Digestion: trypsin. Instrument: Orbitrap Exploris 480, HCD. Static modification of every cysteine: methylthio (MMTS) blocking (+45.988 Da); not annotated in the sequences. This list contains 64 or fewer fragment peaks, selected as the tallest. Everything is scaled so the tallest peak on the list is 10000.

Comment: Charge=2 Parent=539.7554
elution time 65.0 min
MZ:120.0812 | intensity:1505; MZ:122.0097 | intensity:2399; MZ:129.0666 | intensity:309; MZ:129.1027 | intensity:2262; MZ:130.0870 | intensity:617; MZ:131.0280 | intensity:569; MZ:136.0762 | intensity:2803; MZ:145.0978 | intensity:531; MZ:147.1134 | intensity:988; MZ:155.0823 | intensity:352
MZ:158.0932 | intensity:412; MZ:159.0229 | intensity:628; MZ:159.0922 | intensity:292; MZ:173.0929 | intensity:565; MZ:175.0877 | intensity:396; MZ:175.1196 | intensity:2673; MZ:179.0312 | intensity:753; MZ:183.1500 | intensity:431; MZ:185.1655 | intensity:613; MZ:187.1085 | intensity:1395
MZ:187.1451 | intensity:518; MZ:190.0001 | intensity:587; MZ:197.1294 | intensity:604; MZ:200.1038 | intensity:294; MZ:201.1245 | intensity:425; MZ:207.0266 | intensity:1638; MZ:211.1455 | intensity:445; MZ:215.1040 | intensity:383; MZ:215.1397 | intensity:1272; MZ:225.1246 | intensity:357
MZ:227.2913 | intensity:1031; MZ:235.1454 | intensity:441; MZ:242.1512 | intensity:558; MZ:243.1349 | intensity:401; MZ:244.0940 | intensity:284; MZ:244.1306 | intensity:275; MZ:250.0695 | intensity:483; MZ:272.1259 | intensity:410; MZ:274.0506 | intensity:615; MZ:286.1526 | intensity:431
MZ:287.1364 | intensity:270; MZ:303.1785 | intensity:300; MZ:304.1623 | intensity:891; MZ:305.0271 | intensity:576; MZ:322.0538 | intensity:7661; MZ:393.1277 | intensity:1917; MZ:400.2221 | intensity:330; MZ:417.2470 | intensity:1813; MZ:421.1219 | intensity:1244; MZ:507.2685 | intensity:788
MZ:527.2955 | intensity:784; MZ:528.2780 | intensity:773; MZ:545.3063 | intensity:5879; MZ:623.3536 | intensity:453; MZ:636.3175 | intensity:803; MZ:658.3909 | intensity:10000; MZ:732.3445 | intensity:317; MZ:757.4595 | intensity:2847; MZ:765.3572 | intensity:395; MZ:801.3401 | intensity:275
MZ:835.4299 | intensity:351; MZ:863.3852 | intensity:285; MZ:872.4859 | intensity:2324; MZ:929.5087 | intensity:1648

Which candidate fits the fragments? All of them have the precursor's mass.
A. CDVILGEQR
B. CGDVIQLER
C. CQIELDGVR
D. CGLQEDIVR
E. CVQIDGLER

The answer is B, CGDVIQLER. Matched b and y ions: 3 for A, 11 for B, 2 for C, 4 for D and 4 for E.

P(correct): 99%
Peak annotations:
175.1196 y1
304.1623 y2
417.2470 y3
545.3063 y4
658.3909 y5
757.4595 y6
872.4859 y7
929.5087 y8
207.0266 b2
322.0538 b3
421.1219 b4
158.0932 y1-NH3
286.1526 y2-H2O
287.1364 y2-NH3
400.2221 y3-NH3
527.2955 y4-H2O
528.2780 y4-NH3
122.0097 a1
179.0312 a2
393.1277 a4
187.1085 internal DV-CO
215.1040 internal DV
215.1397 internal LE-CO
225.1246 internal LE-H2O
242.1512 internal IQ
243.1349 internal LE
272.1259 internal GDV